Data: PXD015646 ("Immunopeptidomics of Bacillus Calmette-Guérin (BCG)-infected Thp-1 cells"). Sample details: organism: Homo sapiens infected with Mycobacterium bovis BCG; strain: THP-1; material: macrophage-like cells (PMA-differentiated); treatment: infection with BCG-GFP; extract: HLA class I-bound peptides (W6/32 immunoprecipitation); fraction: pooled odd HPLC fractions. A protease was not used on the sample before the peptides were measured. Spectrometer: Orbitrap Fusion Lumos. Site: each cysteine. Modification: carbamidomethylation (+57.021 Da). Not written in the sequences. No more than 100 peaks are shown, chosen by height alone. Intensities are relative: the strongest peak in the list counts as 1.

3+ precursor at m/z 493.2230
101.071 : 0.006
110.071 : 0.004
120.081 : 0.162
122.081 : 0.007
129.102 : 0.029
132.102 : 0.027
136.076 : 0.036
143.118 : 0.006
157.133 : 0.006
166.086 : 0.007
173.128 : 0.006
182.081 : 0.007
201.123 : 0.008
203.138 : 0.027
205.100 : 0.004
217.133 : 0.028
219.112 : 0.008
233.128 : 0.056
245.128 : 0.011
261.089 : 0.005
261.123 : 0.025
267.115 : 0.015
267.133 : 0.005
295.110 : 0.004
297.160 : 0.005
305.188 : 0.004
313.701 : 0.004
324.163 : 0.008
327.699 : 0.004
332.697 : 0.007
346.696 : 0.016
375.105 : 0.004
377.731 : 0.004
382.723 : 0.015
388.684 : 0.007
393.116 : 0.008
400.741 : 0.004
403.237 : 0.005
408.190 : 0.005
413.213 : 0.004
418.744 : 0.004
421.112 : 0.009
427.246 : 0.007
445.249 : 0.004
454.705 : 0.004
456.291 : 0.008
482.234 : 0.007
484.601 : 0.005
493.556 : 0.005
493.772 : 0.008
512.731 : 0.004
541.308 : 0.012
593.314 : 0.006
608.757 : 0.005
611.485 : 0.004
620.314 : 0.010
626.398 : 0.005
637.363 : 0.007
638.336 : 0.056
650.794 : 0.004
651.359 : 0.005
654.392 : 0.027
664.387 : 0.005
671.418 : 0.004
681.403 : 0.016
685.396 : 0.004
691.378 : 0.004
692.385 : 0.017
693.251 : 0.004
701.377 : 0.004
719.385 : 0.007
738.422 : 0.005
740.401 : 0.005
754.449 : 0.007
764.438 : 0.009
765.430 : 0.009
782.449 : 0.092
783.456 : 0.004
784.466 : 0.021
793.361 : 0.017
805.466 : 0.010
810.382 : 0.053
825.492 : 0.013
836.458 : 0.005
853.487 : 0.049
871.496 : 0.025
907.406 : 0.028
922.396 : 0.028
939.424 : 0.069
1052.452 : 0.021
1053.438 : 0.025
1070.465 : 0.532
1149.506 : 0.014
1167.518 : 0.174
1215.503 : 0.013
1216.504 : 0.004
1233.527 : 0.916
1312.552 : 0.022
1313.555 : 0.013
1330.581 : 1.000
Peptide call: FPYMEGDRGSRY (99%)
Formula: C65H92N18O20S; Precursor mass error: +1.1 ppm; Explained intensity: 76%; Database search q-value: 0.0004; Protein match: Histone-lysine N-methyltransferase NSD2 (NSD2, O96028); Location: 937-948; Order not fixed by the main ion series: G6-D7, S10-R11
Annotation: y1 (182.08), y4 (482.23), y5 (638.34), y7 (810.38), y8 (939.42), y9 (1070.47), y10 (1233.53), y11 (1330.58), b2 (245.13), b3 (408.19), b9 (1053.44), y7-NH3 (793.36), y8-NH3 (922.40), y9-H2O (1052.45), y10-NH3++ (608.76), a2 (217.13), int PY-CO (233.13), int ME (261.09), int PY (261.12), int YM-CO (267.12), int YM (295.11), int PYMEGD (693.25), immonium F (120.08), immonium Y (136.08)